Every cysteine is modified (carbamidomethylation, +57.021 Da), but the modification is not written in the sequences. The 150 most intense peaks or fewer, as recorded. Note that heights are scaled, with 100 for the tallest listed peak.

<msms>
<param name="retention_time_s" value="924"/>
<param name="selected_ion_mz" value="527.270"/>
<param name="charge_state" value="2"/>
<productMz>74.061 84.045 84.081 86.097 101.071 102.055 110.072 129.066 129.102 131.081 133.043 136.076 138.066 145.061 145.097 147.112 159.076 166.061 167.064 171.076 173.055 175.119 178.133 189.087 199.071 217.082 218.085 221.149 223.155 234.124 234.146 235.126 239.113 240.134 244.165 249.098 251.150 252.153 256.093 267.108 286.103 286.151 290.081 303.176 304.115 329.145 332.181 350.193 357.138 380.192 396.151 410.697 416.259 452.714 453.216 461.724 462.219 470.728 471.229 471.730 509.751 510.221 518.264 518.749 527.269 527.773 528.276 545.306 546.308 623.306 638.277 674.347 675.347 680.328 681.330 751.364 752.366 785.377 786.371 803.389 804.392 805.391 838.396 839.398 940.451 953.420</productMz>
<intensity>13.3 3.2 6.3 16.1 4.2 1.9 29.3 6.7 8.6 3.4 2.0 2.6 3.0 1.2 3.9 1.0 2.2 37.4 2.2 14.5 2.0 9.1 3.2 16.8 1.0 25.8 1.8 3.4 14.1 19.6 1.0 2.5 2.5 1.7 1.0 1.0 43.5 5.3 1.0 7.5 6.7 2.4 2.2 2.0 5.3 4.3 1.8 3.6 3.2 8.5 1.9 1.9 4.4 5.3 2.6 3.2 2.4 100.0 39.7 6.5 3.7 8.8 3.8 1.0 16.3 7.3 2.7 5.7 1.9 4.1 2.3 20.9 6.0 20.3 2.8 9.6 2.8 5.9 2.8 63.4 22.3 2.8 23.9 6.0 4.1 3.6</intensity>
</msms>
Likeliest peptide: IHEEEIQR - high, 99%
Modified residues: none; Elemental formula: C44H72N14O16; Calculated monoisotopic mass: 1052.5251 Da; Backbone bonds with an ion: 7 of 7; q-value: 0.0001; From protein: Uncharacterized protein (GL50803_0013584, A8BYL1); Position in protein: 215-222; Neutral mass: 1052.525 Da
Peak identities:
ion	m/z
imm(E-H2O)	84.05
imm(L/I)	86.10
imm(Q)	101.07
imm(E)	102.06
imm(H)	110.07
y1	175.12
a2	223.16
int HE-CO	239.11
int HE-H2O	249.10
b2	251.15
b2 isotope	252.15
int HE	267.11
y2-NH3	286.15
y2	303.18
b3	380.19
int HEE	396.15
y3	416.26
y7-H2O^2	461.72
y7-NH3^2	462.22
y7^2	470.73
y7^2 isotope	471.23
y7^2 2nd isotope	471.73
prec-H2O^2	518.26
prec^2	527.27
prec^2 isotope	527.77
prec^2 2nd isotope	528.28
y4	545.31
y4 isotope	546.31
b5	638.28
y5	674.35
y5 isotope	675.35
b6	751.36
b6 isotope	752.37
y6-H2O	785.38
y6	803.39
y6 isotope	804.39
y6 2nd isotope	805.39
y7	940.45

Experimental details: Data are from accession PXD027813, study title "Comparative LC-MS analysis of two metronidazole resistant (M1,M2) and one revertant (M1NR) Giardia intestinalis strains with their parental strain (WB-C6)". The sample is from Giardia lamblia ATCC 50803. The digestion used trypsin. Instrument and fragmentation method: Q Exactive Plus, HCD.